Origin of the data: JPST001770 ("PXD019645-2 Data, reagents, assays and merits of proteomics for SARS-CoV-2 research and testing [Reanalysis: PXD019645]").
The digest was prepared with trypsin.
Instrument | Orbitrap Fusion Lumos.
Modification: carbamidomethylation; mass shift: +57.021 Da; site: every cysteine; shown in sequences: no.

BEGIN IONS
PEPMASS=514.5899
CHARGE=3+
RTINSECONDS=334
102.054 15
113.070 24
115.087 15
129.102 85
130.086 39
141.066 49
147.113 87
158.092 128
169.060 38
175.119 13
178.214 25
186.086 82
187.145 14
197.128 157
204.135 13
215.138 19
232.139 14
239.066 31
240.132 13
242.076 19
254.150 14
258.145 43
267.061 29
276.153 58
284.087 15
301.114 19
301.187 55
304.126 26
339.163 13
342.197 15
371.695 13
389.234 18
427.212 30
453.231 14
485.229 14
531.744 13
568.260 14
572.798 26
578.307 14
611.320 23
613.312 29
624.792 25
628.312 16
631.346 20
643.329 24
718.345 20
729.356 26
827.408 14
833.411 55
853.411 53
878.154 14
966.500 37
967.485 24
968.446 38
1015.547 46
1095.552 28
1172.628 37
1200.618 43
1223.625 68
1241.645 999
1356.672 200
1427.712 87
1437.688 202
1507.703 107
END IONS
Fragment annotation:
mz,ion
147.113,y1
276.153,y2
389.234,y3
631.346,y5
1015.547,y8
572.798,y9++
1241.645,y10
1356.672,y11
1427.712,y12
186.086,b2
301.114,b3
129.102,y1-H2O
130.086,y1-NH3
258.145,y2-H2O
371.695,y6-H2O++
1223.625,y10-H2O
169.060,b2-NH3
284.087,b3-NH3
568.260,b10-H2O++
624.792,b11-H2O++
158.092,a2
102.054,imm(E)
First choice: NADPERVENQIEK, 0.99
Theoretical neutral mass: 1540.7481 Da; Mass error: -0.2 ppm; Explained intensity: 60%; Bond coverage: 9 of 12